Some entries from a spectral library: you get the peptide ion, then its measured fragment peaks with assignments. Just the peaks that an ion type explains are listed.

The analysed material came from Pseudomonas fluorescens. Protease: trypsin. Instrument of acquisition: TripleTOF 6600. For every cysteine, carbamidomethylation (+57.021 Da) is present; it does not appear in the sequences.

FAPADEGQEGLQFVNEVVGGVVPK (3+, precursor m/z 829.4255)
86.097	5	immonium L/I
120.081	19	immonium F
244.168	44	y(2)+
313.186	2	int VVGG
343.233	11	y(3)+
499.321	5	y(5)+
556.345	50	y(6)+
631.279	6	b(6)+
655.417	73	y(7)+
754.480	46	y(8)+
816.356	7	b(8)+
883.528	19	y(9)+
945.390	6	b(9)+
980.537	8	y(10)-NH3+
997.570	100	y(10)+
1002.407	22	b(10)+
1079.606	5	y(11)-NH3+
1096.635	22	y(11)+
1115.503	30	b(11)+
1225.551	5	b(12)-H2O+
1226.691	3	y(12)-NH3+
1243.562	43	b(12)+
1243.713	22	y(12)+
1354.734	2	y(13)-NH3+
1371.757	7	y(13)+
1390.627	19	b(13)+
1471.694	2	b(14)-H2O+
1489.694	13	b(14)+
1831.844	9	b(17)+
1930.911	3	b(18)+
Confidence: 99%

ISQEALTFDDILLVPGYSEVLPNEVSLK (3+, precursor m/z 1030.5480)
86.097	8	immonium L/I
155.080	1	int PG
318.146	1	int PGY
347.228	1	y(3)+
405.176	1	int PGYS
529.261	3	b(5)+
534.220	5	int PGYSE
633.287	7	int PGYSEV
642.345	7	b(6)+
725.386	3	b(7)-H2O+
743.387	2	b(7)+
766.401	18	y(14)++
786.435	51	y(7)+
872.457	1	b(8)-H2O+
890.461	3	b(8)+
899.516	23	y(8)+
998.586	7	y(9)+
1102.504	2	b(10)-H2O+
1120.514	14	b(10)+
1127.622	4	y(10)+
1214.662	8	y(11)+
1215.637	6	y(22)-H2O++
1233.594	17	b(11)+
1328.677	3	b(12)-H2O+
1346.686	19	b(12)+
1377.738	2	y(12)+
1434.749	4	y(13)+
1441.760	1	b(13)-H2O+
1459.769	8	b(13)+
1513.783	2	y(14)-H2O+
1531.802	100	y(14)+
1540.821	2	b(14)-H2O+
1558.837	12	b(14)+
1630.867	2	y(15)+
Confidence: 99%

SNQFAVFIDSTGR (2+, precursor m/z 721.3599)
86.096	2	immonium L/I
202.082	3	b(2)+
313.114	2	b(3)-NH3+
330.140	6	b(3)+
420.216	3	y(4)+
477.206	4	b(4)+
530.230	1	b(5)-H2O+
531.220	3	b(5)-NH3+
535.248	10	y(5)+
548.242	7	b(5)+
612.309	2	y(11)-NH3++
629.302	1	b(6)-H2O+
630.291	5	b(6)-NH3+
647.319	13	b(6)+
648.327	26	y(6)+
712.343	1	prec-H2O++
777.366	2	b(7)-NH3+
794.375	1	b(7)+
795.396	74	y(7)+
890.450	2	b(8)-NH3+
894.465	40	y(8)+
907.474	3	b(8)+
965.507	55	y(9)+
1112.571	32	y(10)+
1223.601	1	y(11)-NH3+
1240.635	3	y(11)+
1441.703	100	prec+
Confidence: 99%

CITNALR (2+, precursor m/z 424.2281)
86.098	14	immonium L/I
157.133	1	int AL-CO
175.119	1	y(1)+
185.127	5	int AL
246.127	26	a(2)+
274.123	4	b(2)+
288.199	1	y(2)+
359.238	1	y(3)+
473.290	5	y(4)+
557.308	2	y(5)-NH3+
574.333	100	y(5)+
687.405	7	y(6)+
Confidence: 95%

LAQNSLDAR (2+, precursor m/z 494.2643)
86.095	9	immonium L/I
157.133	5	a(2)+
246.157	13	y(2)+
313.185	6	b(3)+
361.186	6	y(3)+
474.267	9	y(4)+
561.299	13	y(5)+
658.326	5	y(6)-NH3+
675.346	100	y(6)+
785.397	5	y(7)-H2O+
786.379	18	y(7)-NH3+
803.399	53	y(7)+
874.433	29	y(8)+
Confidence: 99%